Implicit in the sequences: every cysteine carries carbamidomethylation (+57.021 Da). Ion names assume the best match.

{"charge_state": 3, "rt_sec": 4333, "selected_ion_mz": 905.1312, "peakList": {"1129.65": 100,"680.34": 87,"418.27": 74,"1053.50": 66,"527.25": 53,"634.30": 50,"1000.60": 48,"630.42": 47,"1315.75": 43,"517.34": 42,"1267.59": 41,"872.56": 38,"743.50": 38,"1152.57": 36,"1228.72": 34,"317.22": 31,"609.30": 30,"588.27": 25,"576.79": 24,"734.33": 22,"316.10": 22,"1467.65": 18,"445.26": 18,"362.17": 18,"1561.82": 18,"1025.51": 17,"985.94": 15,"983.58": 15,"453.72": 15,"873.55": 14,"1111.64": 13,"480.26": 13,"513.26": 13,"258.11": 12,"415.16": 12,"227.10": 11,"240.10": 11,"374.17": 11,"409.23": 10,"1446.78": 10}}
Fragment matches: y3 at 317.22, y4 at 418.27, y5 at 517.34, y6 at 630.42, y7 at 743.50, y9 at 1000.60, y10 at 1129.65, y11 at 1228.72, y12 at 1315.75, y13 at 1446.78, y14 at 1561.82, b5 at 480.26, b6 at 609.30, b7 at 680.34, b9 2+ at 453.72, b10 at 1053.50, b10 2+ at 527.25, b11 at 1152.57, b11 2+ at 576.79, b12 at 1267.59, b12 2+ at 634.30, b18 2+ at 985.94, y9-NH3 at 983.58, y10-H2O at 1111.64, b14-H2O at 1467.65, b14-H2O 2+ at 734.33, a10 at 1025.51, internal PE at 227.10, internal EQ-H2O at 240.10, internal EQ at 258.11, internal FVD at 362.17, internal PEF at 374.17, internal PEFVD at 588.27
Sequences that fit:
#1 ASIHAEAPEFVDMSVEQEILVTGIK (99%)
Chemical formula: C120H193N29O40S | Calculated mass: 2712.3680 Da | Precursor error: +1.4 ppm | Explained intensity: 90% | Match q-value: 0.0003 | Precursor neutral mass: 2712.372 Da | Residues whose order the peaks leave open: A1-A5, P8-E9, Q17-E18, G23-K25

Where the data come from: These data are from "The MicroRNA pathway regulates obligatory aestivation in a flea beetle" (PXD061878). The biological source of the sample is Psylliodes chrysocephalus. Sample conditions: material: whole body, adult females (pool of 4). Proteins were subjected to digestion with trypsin. Instrument: Q Exactive (fragmentation by HCD).